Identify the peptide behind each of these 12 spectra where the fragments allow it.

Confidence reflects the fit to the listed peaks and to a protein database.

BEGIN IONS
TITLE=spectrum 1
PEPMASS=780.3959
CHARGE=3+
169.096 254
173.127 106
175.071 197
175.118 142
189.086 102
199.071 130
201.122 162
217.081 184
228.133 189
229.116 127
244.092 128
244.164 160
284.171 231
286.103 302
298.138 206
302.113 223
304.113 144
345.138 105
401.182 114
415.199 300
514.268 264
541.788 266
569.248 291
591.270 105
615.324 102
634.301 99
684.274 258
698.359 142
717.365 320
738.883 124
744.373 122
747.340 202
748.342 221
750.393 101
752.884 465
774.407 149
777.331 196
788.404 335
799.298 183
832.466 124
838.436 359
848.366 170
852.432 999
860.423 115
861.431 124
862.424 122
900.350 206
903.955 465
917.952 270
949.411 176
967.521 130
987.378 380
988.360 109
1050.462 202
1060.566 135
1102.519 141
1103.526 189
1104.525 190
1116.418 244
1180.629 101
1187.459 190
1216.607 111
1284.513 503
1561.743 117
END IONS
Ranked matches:
1) TDKLFNILDVQTTAGEC[Carbamidomethyl]HFK selected as M+2 [good]
Peaks accounted for: 591.270: y4, 777.331: y6, 848.366: y7, 949.411: y8, 1050.462: y9, 217.081: b2, 1060.566: b9, 199.071: b2-H2O, 189.086: a2

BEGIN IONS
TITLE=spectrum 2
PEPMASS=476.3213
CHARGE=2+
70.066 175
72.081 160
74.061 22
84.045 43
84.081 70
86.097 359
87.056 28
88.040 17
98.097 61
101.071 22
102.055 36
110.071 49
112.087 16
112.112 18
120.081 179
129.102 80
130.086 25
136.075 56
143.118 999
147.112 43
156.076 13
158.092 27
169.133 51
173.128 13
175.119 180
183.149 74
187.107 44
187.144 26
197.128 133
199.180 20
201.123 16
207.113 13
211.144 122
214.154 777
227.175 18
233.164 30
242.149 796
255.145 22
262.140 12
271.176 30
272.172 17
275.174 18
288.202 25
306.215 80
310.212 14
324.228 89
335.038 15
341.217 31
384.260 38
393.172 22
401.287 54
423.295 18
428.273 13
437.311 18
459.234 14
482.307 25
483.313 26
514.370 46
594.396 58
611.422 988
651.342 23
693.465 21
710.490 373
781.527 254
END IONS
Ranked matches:
1) [Carbamidomethyl]-LAVPIILR [good]
Peaks accounted for: 175.119: y1, 288.202: y2, 401.287: y3, 514.370: y4, 611.422: y5, 306.215: y5++, 710.490: y6, 781.527: y7, 242.149: b2, 341.217: b3, 158.092: y1-NH3, 271.176: y2-NH3, 384.260: y3-NH3, 594.396: y5-NH3, 693.465: y6-NH3, 143.118: a1, 214.154: a2, 169.133: internal VP-CO, 183.149: internal PI-CO, 197.128: internal VP, 199.180: internal II-CO, 211.144: internal PI, 227.175: internal II, 310.212: internal VPI, 324.228: internal PII, 423.295: internal VPII, 437.311: internal PIIL, 70.066: imm(P), 72.081: imm(V), 86.097: imm(L/I), 112.087: imm(R-NH3)

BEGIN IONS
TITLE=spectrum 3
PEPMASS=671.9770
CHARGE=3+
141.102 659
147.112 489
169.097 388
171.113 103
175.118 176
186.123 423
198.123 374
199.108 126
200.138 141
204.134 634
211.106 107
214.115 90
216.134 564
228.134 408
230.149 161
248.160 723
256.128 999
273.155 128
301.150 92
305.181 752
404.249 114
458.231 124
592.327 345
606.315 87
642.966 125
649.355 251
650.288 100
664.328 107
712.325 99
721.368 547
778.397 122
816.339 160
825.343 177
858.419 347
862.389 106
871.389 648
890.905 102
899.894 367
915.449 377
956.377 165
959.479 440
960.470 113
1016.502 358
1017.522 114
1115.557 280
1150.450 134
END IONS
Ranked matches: not identified

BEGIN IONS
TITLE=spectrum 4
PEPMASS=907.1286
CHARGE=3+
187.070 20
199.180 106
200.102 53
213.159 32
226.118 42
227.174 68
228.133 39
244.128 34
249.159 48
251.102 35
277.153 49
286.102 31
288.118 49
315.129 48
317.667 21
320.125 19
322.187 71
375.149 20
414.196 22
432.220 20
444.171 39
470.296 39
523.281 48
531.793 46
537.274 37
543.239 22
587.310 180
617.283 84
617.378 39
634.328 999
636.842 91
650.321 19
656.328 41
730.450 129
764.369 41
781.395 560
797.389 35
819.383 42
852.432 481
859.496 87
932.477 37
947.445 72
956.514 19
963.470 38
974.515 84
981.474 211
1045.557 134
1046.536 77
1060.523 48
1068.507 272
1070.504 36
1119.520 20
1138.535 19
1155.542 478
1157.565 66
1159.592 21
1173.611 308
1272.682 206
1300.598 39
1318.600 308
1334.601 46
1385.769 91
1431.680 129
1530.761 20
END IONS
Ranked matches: unidentified

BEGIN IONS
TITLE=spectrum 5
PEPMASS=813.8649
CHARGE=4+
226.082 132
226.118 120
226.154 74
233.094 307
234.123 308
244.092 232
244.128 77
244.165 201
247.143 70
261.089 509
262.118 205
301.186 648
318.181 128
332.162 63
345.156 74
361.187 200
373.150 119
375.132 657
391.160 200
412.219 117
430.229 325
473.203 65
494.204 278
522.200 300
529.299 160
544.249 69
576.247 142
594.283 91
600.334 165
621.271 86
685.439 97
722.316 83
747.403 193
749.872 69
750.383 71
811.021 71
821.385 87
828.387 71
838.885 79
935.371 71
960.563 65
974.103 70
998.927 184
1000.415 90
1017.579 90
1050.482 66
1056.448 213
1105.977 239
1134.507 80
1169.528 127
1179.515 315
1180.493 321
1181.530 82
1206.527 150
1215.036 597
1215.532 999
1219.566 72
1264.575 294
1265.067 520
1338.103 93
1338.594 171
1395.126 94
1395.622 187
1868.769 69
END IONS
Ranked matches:
1) TVMENFVAFVGKC[Carbamidomethyl]C[Carbamidomethyl]AADDKEAC[Carbamidomethyl]FAVEGPK selected as M+2 [good]
Peaks accounted for: 244.165: y2, 301.186: y3, 430.229: y4, 529.299: y5, 600.334: y6, 747.403: y7, 1215.532: y22++, 1265.067: y23++, 1338.594: y24++, 1395.622: y25++, 1050.482: y28+++, 332.162: b3, 722.316: b6, 821.385: b7, 226.154: y2-H2O, 412.219: y4-H2O, 1206.527: y22-H2O++, 318.181: internal FVA, 361.187: internal NFV, 373.150: internal ENF-H2O, 375.132: internal MEN, 391.160: internal ENF, 522.200: internal MENF

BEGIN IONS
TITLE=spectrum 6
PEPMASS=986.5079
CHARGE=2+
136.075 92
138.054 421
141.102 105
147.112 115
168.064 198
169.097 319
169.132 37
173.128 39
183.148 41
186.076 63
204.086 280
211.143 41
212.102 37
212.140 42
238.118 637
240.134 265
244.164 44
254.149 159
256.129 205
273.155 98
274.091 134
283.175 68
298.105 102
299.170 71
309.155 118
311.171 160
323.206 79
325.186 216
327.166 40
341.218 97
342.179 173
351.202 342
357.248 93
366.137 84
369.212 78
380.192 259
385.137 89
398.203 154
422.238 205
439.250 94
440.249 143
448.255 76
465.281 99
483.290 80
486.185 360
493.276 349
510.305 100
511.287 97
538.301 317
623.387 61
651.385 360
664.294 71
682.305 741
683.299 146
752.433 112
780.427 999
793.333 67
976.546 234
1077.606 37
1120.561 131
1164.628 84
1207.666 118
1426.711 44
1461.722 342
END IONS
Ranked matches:
1) AAPASIPPFPVLEPVTSC[Trioxidation]K [good]
Peaks accounted for: 147.112: y1, 298.105: y2, 385.137: y3, 486.185: y4, 682.305: y6, 1120.561: y10, 1461.722: y13, 240.134: b3, 311.171: b4, 398.203: b5, 511.287: b6, 664.294: y6-H2O, 793.333: y7-H2O, 380.192: b5-H2O, 493.276: b6-H2O, 212.140: a3, 283.175: a4, 483.290: a6, 238.118: internal PAS-H2O, 256.129: internal PAS, 327.166: internal APAS, 342.179: internal PPF, 369.212: internal PASI, 538.301: internal PPFPV, 651.385: internal PPFPVL

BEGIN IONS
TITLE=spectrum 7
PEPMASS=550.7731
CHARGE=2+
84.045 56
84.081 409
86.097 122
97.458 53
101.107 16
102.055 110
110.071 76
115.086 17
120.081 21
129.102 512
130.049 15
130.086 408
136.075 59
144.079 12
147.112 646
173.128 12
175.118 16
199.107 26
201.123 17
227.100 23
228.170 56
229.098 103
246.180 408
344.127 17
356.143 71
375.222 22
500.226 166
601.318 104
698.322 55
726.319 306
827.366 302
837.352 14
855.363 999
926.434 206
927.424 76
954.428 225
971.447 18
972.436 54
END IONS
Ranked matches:
1) C[Pyro-carbamidomethyl]LSRPEEVK [fair]
Peaks accounted for: 147.112: y1, 246.180: y2, 375.222: y3, 601.318: y5, 344.127: b3, 500.226: b4, 726.319: b6, 855.363: b7, 954.428: b8, 129.102: y1-H2O, 130.086: y1-NH3, 228.170: y2-H2O, 837.352: b7-H2O, 229.098: a2, 698.322: a6, 827.366: a7, 926.434: a8, 173.128: internal LS-CO, 199.107: internal PE-CO, 201.123: internal LS, 227.100: internal PE, 356.143: internal PEE, 84.045: imm(E-H2O), 84.081: imm(K-NH3), 86.097: imm(L/I), 101.107: imm(K), 102.055: imm(E)

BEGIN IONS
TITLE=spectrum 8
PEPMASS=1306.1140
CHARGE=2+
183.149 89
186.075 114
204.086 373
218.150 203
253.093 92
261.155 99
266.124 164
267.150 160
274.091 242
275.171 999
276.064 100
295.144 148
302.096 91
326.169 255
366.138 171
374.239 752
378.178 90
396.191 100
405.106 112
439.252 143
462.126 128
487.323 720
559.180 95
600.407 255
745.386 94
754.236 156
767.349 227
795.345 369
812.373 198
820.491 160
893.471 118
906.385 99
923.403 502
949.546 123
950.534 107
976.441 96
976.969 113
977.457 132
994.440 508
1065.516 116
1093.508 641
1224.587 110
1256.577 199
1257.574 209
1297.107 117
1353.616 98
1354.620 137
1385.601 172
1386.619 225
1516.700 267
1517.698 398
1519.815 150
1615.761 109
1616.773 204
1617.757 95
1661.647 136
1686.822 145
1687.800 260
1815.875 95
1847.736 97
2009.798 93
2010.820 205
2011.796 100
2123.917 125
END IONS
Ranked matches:
1) FFTFDHQAVYEC[Carbamidomethyl]DEGYILVGAK selected as M+2 [firm]
Peaks accounted for: 218.150: y2, 275.171: y3, 374.239: y4, 487.323: y5, 600.407: y6, 820.491: y8, 1224.587: y11, 1516.700: y13, 1615.761: y14, 295.144: b2, 396.191: b3, 795.345: b6, 923.403: b7, 994.440: b8, 1093.508: b9, 1256.577: b10, 2009.798: b16, 378.178: b3-H2O, 906.385: b7-NH3, 267.150: a2, 767.349: a6, 1065.516: a9, 253.093: internal DH, 266.124: internal HQ, 276.064: internal C[Carbamidomethyl]D, 302.096: internal DEG, 405.106: internal EC[Carbamidomethyl]D, 462.126: internal C[Carbamidomethyl]DEG, 1257.574: b10 isotope, 1517.698: y13 isotope, 1616.773: y14 isotope

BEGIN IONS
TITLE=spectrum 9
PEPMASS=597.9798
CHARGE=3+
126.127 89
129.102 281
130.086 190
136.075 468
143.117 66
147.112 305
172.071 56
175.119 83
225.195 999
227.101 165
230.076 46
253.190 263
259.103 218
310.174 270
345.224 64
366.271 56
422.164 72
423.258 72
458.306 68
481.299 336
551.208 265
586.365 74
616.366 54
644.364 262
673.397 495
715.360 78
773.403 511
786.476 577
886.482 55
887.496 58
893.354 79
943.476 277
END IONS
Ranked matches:
1) [Carbamidomethyl]-SNYELNDILSQLGIR [fair]
Peaks accounted for: 175.119: y1, 345.224: y3, 458.306: y4, 586.365: y5, 673.397: y6, 786.476: y7, 259.103: b2, 422.164: b3, 551.208: b4, 893.354: b7, 136.075: imm(Y)

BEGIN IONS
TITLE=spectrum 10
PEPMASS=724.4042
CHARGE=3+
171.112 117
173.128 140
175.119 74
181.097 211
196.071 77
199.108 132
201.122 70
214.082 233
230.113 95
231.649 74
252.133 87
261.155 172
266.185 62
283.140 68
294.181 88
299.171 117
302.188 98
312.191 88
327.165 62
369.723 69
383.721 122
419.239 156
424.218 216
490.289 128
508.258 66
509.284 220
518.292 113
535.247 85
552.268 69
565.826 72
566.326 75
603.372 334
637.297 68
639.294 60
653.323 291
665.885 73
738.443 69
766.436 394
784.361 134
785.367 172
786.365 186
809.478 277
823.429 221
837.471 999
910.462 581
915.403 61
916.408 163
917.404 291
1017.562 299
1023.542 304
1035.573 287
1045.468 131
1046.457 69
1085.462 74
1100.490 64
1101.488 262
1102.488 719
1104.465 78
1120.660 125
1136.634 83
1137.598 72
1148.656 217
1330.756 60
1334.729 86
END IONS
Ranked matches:
1) RHPVLYAPTILSVATQYNK [fair]
Peaks accounted for: 261.155: y2, 424.218: y3, 653.323: y5, 327.165: y5++, 823.429: y7, 910.462: y8, 1023.542: y9, 1136.634: y10, 1334.729: y12, 490.289: b4, 603.372: b5, 302.188: b5++, 766.436: b6, 383.721: b6++, 837.471: b7, 419.239: b7++, 1035.573: b9, 518.292: b9++, 1148.656: b10, 535.247: y4-NH3, 1017.562: b9-H2O, 509.284: b9-H2O++, 565.826: b10-H2O++, 1330.756: b12-H2O, 665.885: b12-H2O++, 738.443: a6, 809.478: a7, 1120.660: a10, 171.112: internal VA, 173.128: internal LS-CO, 181.097: internal PT-H2O, 199.108: internal PT, 201.122: internal LS, 230.113: internal TQ, 294.181: internal PTI-H2O, 312.191: internal PTI, 566.326: b10-H2O++ isotope

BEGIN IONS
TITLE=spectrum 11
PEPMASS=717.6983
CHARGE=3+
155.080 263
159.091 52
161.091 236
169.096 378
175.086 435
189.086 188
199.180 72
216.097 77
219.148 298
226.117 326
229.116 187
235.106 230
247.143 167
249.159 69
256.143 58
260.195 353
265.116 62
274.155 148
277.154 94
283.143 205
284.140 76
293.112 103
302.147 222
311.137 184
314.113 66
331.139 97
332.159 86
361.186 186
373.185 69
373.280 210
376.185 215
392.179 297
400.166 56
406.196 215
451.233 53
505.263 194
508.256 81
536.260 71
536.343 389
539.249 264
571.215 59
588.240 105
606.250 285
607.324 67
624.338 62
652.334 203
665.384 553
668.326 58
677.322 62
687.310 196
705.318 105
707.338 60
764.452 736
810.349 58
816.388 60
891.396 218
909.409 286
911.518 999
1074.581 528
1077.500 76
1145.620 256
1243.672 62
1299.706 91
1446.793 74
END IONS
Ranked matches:
1) TSSQW[Oxidation]VFGPAYFVEYLIK [fair]
Peaks accounted for: 260.195: y2, 373.280: y3, 536.343: y4, 665.384: y5, 764.452: y6, 911.518: y7, 1074.581: y8, 1145.620: y9, 1299.706: y11, 189.086: b2, 606.250: b5, 705.318: b6, 909.409: b8, 1077.500: b10, 588.240: b5-H2O, 687.310: b6-H2O, 891.396: b8-H2O, 161.091: a2, 677.322: a6, 155.080: internal GP, 169.096: internal PA, 216.097: internal SQ, 219.148: internal VF-CO, 226.117: internal GPA, 229.116: internal VE, 235.106: internal AY, 247.143: internal VF, 249.159: internal YL-CO, 265.116: internal EY-CO, 274.155: internal W[Oxidation]V-CO, 277.154: internal YL, 283.143: internal YF-CO, 293.112: internal EY, 302.147: internal W[Oxidation]V, 311.137: internal YF, 331.139: internal QW[Oxidation], 332.159: internal PAY, 373.185: internal FGPA, 376.185: internal FVE, 392.179: internal VEY, 406.196: internal EYL, 505.263: internal VEYL, 539.249: internal YFVE, 707.338: internal PAYFVE, 159.091: imm(W)

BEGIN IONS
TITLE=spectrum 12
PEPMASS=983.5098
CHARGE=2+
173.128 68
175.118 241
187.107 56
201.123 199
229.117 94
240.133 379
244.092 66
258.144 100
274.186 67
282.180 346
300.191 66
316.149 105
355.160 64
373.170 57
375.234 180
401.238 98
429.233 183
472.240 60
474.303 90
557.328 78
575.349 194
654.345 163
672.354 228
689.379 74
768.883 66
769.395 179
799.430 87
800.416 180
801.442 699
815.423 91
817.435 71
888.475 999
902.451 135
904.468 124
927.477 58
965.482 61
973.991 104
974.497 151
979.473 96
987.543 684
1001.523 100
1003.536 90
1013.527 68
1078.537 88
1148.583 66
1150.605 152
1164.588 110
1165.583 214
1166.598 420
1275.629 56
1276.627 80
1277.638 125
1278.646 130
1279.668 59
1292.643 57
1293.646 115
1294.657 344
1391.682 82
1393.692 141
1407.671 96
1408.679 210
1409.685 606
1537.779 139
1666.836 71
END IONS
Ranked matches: no reliable match

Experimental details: Enzyme: trypsin.